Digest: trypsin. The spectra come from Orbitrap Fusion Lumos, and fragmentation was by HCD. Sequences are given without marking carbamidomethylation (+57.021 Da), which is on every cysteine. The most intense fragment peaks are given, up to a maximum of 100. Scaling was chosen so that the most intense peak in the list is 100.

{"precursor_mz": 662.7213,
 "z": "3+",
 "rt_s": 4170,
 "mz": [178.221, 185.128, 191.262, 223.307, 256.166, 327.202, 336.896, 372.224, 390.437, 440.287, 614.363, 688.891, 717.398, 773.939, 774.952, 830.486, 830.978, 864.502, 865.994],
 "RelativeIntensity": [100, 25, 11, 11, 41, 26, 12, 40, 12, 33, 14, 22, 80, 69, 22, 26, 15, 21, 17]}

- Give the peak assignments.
  185.128: b(2), 256.166: b(3), 327.202: b(4), 372.224: y(4), 440.287: b(5), 614.363: y(5), 688.891: y(12)++, 717.398: y(13)++, 773.939: y(14)++, 830.486: y(15)++, 864.502: y(7), 865.994: y(16)++

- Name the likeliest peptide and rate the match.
  LAAAILGGVDQIHIK[+114.0429]PGAK, 99%

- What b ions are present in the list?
  b2, b3, b4 and b5.